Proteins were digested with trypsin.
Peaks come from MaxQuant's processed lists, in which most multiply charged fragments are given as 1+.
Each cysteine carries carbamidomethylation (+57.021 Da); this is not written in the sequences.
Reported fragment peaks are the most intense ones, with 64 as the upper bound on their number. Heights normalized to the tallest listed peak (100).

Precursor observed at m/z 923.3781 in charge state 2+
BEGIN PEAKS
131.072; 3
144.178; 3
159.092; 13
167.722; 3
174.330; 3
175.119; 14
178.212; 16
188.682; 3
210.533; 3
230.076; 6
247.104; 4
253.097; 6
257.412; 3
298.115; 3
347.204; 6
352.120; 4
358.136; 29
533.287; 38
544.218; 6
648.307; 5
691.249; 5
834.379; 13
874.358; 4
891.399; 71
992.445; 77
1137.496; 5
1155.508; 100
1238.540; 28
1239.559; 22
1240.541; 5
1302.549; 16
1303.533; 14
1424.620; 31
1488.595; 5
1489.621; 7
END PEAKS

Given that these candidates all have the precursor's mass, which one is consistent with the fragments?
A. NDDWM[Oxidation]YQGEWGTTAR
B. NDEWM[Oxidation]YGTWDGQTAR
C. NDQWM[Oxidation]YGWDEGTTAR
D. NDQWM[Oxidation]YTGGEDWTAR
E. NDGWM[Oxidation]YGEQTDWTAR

It is D, NDQWM[Oxidation]YTGGEDWTAR. Series b and y, matched ions: 3 for A, 3 for B, 10 for C, 14 for D and 5 for E.

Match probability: 99%
Fragment ions:
Imm-W: 159.092
y1: 175.119
b2: 230.076
y3: 347.204
b3: 358.136
y4: 533.287
b4: 544.218
y5: 648.307
b5: 691.249
y7: 834.379
y8-NH3: 874.358
y8: 891.399
y9: 992.445
y10-H2O: 1137.496
y10: 1155.508
y11-CH4SO: 1238.540
y11: 1302.549
y12-CH4SO: 1424.620
y12: 1488.595